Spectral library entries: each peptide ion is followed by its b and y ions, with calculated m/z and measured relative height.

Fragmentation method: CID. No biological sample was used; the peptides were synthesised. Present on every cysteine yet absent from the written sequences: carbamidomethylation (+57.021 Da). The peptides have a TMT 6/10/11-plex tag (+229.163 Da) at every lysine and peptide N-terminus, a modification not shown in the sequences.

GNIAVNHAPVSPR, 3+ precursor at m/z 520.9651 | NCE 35
175.1190 0.020 "y1"
278.1661 0.010 "y5^2"
359.2037 0.020 "y3"
382.2141 0.070 "y7^2"
401.2346 0.020 "b2"
439.2356 0.060 "y8^2"
458.2722 0.020 "y4"
468.2667 0.640 "b7^2"
488.7698 0.060 "y9^2"
503.7852 0.740 "b8^2"
514.3187 0.050 "b3"
552.3116 0.010 "b9^2"
555.3250 1.000 "y5"
585.3558 0.130 "b4"
601.8458 0.020 "b10^2"
626.3621 0.260 "y6"
645.3618 0.020 "b11^2"
684.4242 0.130 "b5"
693.8882 0.050 "b12^2"
763.4210 0.060 "y7"
798.4671 0.240 "b6"
877.4639 0.030 "y8"

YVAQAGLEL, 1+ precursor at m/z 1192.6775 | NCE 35
393.2336 0.090 "b1"
492.3019 0.180 "b2"
563.3391 0.190 "b3"
691.3976 0.440 "b4"
762.4348 0.390 "b5"
819.4562 0.400 "b6"
932.5403 0.620 "b7"
1061.5829 1.000 "b8"

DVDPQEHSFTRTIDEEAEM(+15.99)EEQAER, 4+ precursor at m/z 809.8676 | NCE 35
345.1971 0.050 "b1"
375.1987 0.020 "y3"
444.2656 0.020 "b2"
454.6925 0.020 "y7^2"
503.2572 0.030 "y4"
525.7563 0.020 "b7^2"
559.2925 0.600 "b3"
569.2723 0.030 "b8^2"
619.2537 0.010 "y10^2"
624.3093 0.070 "b14^3"
632.2998 0.060 "y5"
667.3235 0.040 "b15^3"
683.7750 0.010 "y11^2"
693.3304 0.010 "b10^2"
700.6444 0.020 "y17^3"
710.3376 0.110 "b16^3"
729.6551 0.010 "y18^3"
734.0167 0.130 "b17^3"
741.2885 0.020 "y12^2"
761.3424 0.090 "y6"
771.3809 0.050 "b11^2"
775.3414 0.050 "y19^3"
777.0309 0.290 "b18^3"
784.4039 0.060 "b5"
797.8305 0.040 "y13^2"
821.9048 0.050 "b12^2"
826.0427 0.020 "b19^3"
848.3543 0.020 "y14^2"
861.0417 0.030 "y21^3"
869.0569 0.060 "b20^3"
878.4468 0.020 "b13^2"
893.3927 1.000 "y22^3"
908.3778 0.060 "y7"
912.0711 0.060 "b21^3"
913.4465 0.070 "b6"
926.4049 0.010 "y15^2"
935.9603 0.030 "b14^2"
954.7573 0.040 "b22^3"
964.7578 0.020 "y24^3"
976.9287 0.030 "y16^2"
978.4363 0.050 "b23^3"
1000.4816 0.020 "b15^2"
1021.4505 0.080 "b24^3"
1037.4204 0.050 "y8"
1050.5054 0.050 "b7"
1065.0028 0.070 "b16^2"
1093.9790 0.080 "y18^2"
1100.5215 0.050 "b17^2"
1108.4575 0.030 "y9"
1137.5374 0.020 "b8"
1162.5084 0.050 "y19^2"
1165.0427 0.040 "b18^2"
1227.0297 0.020 "y20^2"
1237.5001 0.010 "y10"
1303.0817 0.010 "b20^2"
1366.5427 0.030 "y11"
1367.6030 0.020 "b21^2"

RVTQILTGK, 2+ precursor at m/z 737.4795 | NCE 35
324.2181 0.020 "y4^2"
376.2757 0.440 "y1"
386.2713 0.460 "b1"
414.2687 0.030 "b5^2"
433.2972 0.500 "y2"
470.8107 0.030 "b6^2"
485.3397 0.100 "b2"
495.3133 0.080 "y7^2"
521.3345 0.020 "b7^2"
534.3448 0.590 "y3"
544.8475 0.020 "y8^2"
549.8453 0.020 "b8^2"
586.3874 0.120 "b3"
647.4290 0.720 "y4"
714.4460 1.000 "b4"
760.5130 0.230 "y5"
827.5300 0.180 "b5"
888.5716 0.090 "y6"
940.6141 0.400 "b6"
989.6193 0.330 "y7"
1041.6617 0.160 "b7"
1088.6876 0.710 "y8"
1098.6832 0.490 "b8"

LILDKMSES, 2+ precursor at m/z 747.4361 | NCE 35
343.2543 0.310 "b1"
456.3383 0.250 "b2"
521.3572 0.160 "b5^2"
569.4224 0.150 "b3"
576.3126 0.030 "y8^2"
586.8775 0.240 "b6^2"
630.3935 0.300 "b7^2"
684.4493 0.970 "b4"
694.9148 1.000 "b8^2"
810.4229 0.960 "y5"
925.4498 0.250 "y6"
1038.5339 0.400 "y7"
1041.7073 0.040 "b5"
1151.6179 0.410 "y8"
1172.7477 0.010 "b6"

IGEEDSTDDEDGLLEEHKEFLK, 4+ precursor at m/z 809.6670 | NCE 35
245.1835 0.020 "y2^2"
343.2543 0.140 "b1"
374.9144 0.020 "y5^3"
376.2757 0.450 "y1"
383.2390 0.020 "y4^2"
400.2757 0.080 "b2"
420.6007 0.120 "y6^3"
463.6149 0.140 "y7^3"
489.3598 0.410 "y2"
506.6291 0.060 "y8^3"
529.3184 0.370 "b3"
544.3238 0.310 "y9^3"
561.8680 0.450 "y5^2"
630.3975 0.650 "y6^2"
636.4282 0.430 "y3"
639.3680 0.250 "y12^3"
658.3609 0.300 "b4"
682.3821 0.200 "y13^3"
694.9188 0.060 "y7^2"
720.7245 0.160 "y14^3"
759.0668 0.230 "y15^3"
759.4401 1.000 "y8^2"
765.4708 0.620 "y4"
773.3879 0.720 "b5"
792.7493 0.290 "y16^3"
815.9821 0.440 "y9^2"
821.7600 0.200 "y17^3"
824.3990 0.390 "b18^3"
860.4199 0.320 "b6"
872.5241 0.250 "y10^2"
901.0349 0.070 "y11^2"
903.1165 0.070 "y19^3"
916.4360 0.360 "b20^3"
946.1307 0.100 "y20^3"
961.4676 0.190 "b7"
965.1379 0.080 "y21^3"
1023.0696 0.130 "y13^2"
1076.4945 0.260 "b8"
1080.5831 0.030 "y14^2"
1122.7288 0.030 "y5"
1138.0966 0.210 "y15^2"
1188.6204 0.050 "y16^2"
1191.5215 0.210 "b9"
1232.1364 0.030 "y17^2"
1236.0950 0.020 "b18^2"
1259.7876 0.030 "y6"
1289.6499 0.030 "y18^2"
1300.6162 0.030 "b19^2"
1320.5641 0.100 "b10"
1354.1711 0.020 "y19^2"
1388.8302 0.050 "y7"
1418.6925 0.020 "y20^2"
1435.5909 0.250 "b11"
1447.2032 0.010 "y21^2"
1492.6124 0.240 "b12"
1605.6965 0.090 "b13"
1718.7806 0.030 "b14"
1847.8231 0.020 "b15"
1976.8657 0.030 "b16"

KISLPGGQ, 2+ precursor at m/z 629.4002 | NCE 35
204.0979 0.040 "y2"
261.1194 0.040 "y3"
358.1721 0.730 "y4"
450.8178 0.380 "b4^2"
471.2562 0.100 "y5"
499.3441 0.140 "b5^2"
527.8549 0.310 "b6^2"
556.3656 0.640 "b7^2"
558.2882 0.020 "y6"
587.4281 0.200 "b1"
671.3723 0.040 "y7"
700.5121 0.110 "b2"
787.5442 0.270 "b3"
900.6282 1.000 "b4"
1054.7025 0.010 "b6"
1111.7240 0.080 "b7"